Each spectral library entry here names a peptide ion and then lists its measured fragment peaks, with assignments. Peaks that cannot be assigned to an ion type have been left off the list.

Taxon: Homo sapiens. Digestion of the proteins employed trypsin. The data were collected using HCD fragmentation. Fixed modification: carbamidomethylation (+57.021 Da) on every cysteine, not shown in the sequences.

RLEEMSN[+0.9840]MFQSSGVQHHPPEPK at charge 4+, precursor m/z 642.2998
110.071 (6.2) [imm. H]
120.081 (70.2) [imm. F]
129.102 (15.3) [y1-H2O]
147.113 (6.1) [y1]
203.066 (5.0) [int(SN[+0.9840])]
219.080 (4.0) [int(MS)]
226.155 (17.8) [y2-H2O]
244.165 (50.6) [y2]
270.191 (3.6) [b2]
276.134 (15.1) [int(FQ)]
324.155 (17.4) [int(PPE)]
355.197 (6.2) [y3-H2O]
399.235 (9.4) [b3]
470.262 (8.8) [y4]
500.284 (5.8) [a4]
528.277 (49.9) [b4]
549.302 (13.4) [y5-H2O]
563.295 (4.2) [y10++]
567.313 (100.0) [y5]
606.809 (8.3) [y11++]
631.323 (5.0) [a5]
650.325 (31.5) [y12++]
659.317 (22.8) [b5]
686.361 (7.1) [y6-H2O]
704.372 (11.8) [y6]
705.351 (17.4) [y13-H2O++]
705.842 (25.4) [y13-NH3++]
714.355 (4.6) [y13++]
714.852 (7.0) [y13++ isotope]
728.338 (7.5) [b6-H2O]
746.348 (11.7) [b6]
787.888 (12.7) [y14++]
841.432 (7.8) [y7]
843.373 (9.9) [b7-H2O]
861.378 (67.5) [b7]
952.465 (3.6) [y8-NH3]
964.423 (4.9) [a8]
974.410 (4.0) [b8-H2O]
991.440 (8.6) [b17-H2O++]
992.418 (50.6) [b8]
1139.485 (6.2) [b9]
ID confidence: secure

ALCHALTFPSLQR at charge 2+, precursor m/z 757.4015
110.072 (77.8) [imm. H]
120.081 (26.8) [imm. F]
133.043 (58.8) [imm. C(cam)]
157.134 (19.6) [a2]
158.093 (9.6) [y1-NH3]
173.128 (10.5) [int(SL-CO)]
175.119 (57.5) [y1]
181.109 (10.0) [int(HA-CO)]
185.128 (14.3) [b2]
201.124 (9.7) [int(SL)]
209.104 (26.1) [int(HA)]
242.150 (10.0) [int(LQ)]
270.102 (19.9) [int(CH-CO)]
298.098 (37.8) [int(CH)]
345.160 (19.4) [b3]
369.134 (30.1) [int(CHA)]
454.223 (31.8) [a4]
482.218 (33.3) [b4]
525.264 (18.9) [a5]
553.257 (53.4) [b5]
583.321 (10.3) [y5-NH3]
585.329 (20.0) [y10++]
600.347 (54.4) [y5]
665.336 (19.9) [y11++]
747.414 (39.1) [y6]
749.384 (10.7) [b7-H2O]
848.463 (78.3) [y7]
961.548 (89.4) [y8]
1032.586 (100.0) [y9]
1169.645 (32.7) [y10]
ID confidence: secure

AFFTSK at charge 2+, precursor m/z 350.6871
120.081 (100.0) [imm. F]
129.102 (17.8) [y1-H2O]
130.086 (6.5) [y1-NH3]
147.113 (13.7) [y1]
191.118 (69.5) [a2]
216.134 (13.3) [y2-H2O]
217.118 (1.5) [y2-NH3]
219.113 (8.5) [b2]
221.129 (4.7) [int(FT-CO)]
231.112 (5.6) [int(FT-H2O)]
234.145 (36.1) [y2]
249.123 (3.2) [int(FT)]
267.149 (5.3) [int(FF-CO)]
295.144 (2.0) [int(FF)]
317.183 (3.0) [y3-H2O]
335.192 (20.3) [y3]
464.250 (15.6) [y4-H2O]
482.261 (40.2) [y4]
611.322 (1.2) [y5-H2O]
629.328 (6.9) [y5]
ID confidence: secure

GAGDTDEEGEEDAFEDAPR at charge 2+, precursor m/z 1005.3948
129.066 (9.7) [b2]
173.055 (4.9) [int(GD)]
175.118 (18.4) [y1]
186.087 (7.0) [b3]
189.087 (5.2) [int(DT-CO)]
199.071 (4.0) [int(DT-H2O)]
217.081 (14.8) [int(DT)]
244.092 (16.2) [int(AGD)]
245.076 (7.5) [int(DE)]
255.145 (9.6) [y2-NH3]
256.092 (5.8) [int(GDT-H2O)]
272.171 (26.1) [y2]
274.102 (7.6) [int(GDT)]
301.113 (12.1) [b4]
316.113 (4.1) [int(EEG)]
343.208 (65.0) [y3]
345.139 (4.4) [int(AGDT)]
346.124 (7.7) [int(TDE)]
374.118 (3.8) [int(DEE)]
384.150 (3.8) [b5-H2O]
389.129 (6.7) [int(GDTD)]
402.160 (9.4) [b5]
431.138 (4.1) [int(DEEG)]
458.234 (13.0) [y4]
499.176 (11.7) [b6-H2O]
517.189 (7.4) [b6]
587.278 (19.9) [y5]
628.219 (9.3) [b7-H2O]
646.224 (4.0) [b7]
734.346 (24.2) [y6]
757.255 (5.1) [b8-H2O]
775.268 (4.1) [b8]
805.381 (42.3) [y7]
920.410 (21.6) [y8]
1049.452 (33.1) [y9]
1178.495 (16.2) [y10]
1217.503 (9.8) [y11-H2O]
1235.514 (100.0) [y11]
1346.547 (15.7) [y12-H2O]
1364.556 (49.2) [y12]
1475.589 (12.7) [y13-H2O]
1493.600 (22.0) [y13]
1608.628 (23.6) [y14]
1709.673 (7.8) [y15]
ID confidence: secure

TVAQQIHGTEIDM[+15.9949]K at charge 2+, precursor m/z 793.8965
110.071 (8.6) [imm. H]
129.102 (30.7) [y1-H2O]
130.086 (7.1) [y1-NH3]
147.113 (19.4) [y1]
173.128 (100.0) [a2]
200.103 (26.4) [int(AQ)]
201.123 (72.0) [b2]
229.118 (8.0) [int(ID)]
230.149 (26.1) [y2-CH4SO]
257.125 (8.5) [int(QQ)]
272.160 (17.7) [b3]
276.136 (6.8) [y2-H2O]
294.148 (54.8) [y2]
328.161 (22.0) [int(AQQ)]
345.175 (12.1) [y3-CH4SO]
400.217 (13.3) [b4]
409.174 (15.1) [y3]
425.178 (9.2) [int(HGTE)]
458.261 (7.1) [y4-CH4SO]
510.267 (11.9) [b5-H2O]
522.261 (6.6) [y4]
528.275 (14.6) [b5]
641.362 (11.2) [b6]
661.837 (12.2) [y12-CH4SO++]
688.354 (7.3) [y6-CH4SO]
693.837 (15.0) [y12++]
745.371 (24.5) [y7-CH4SO]
750.429 (9.4) [a7]
761.896 (13.1) [prec-CH4SO++]
778.422 (6.8) [b7]
809.371 (23.3) [y7]
835.449 (7.7) [b8]
882.429 (40.2) [y8-CH4SO]
928.423 (8.3) [y8-H2O]
936.502 (6.2) [b9]
946.427 (33.3) [y8]
995.513 (16.2) [y9-CH4SO]
1059.518 (7.2) [y9]
1065.542 (9.6) [b10]
1170.558 (5.7) [y10-NH3]
1293.641 (22.4) [b12]
1322.675 (11.4) [y12-CH4SO]
1386.686 (9.9) [y12]
ID confidence: secure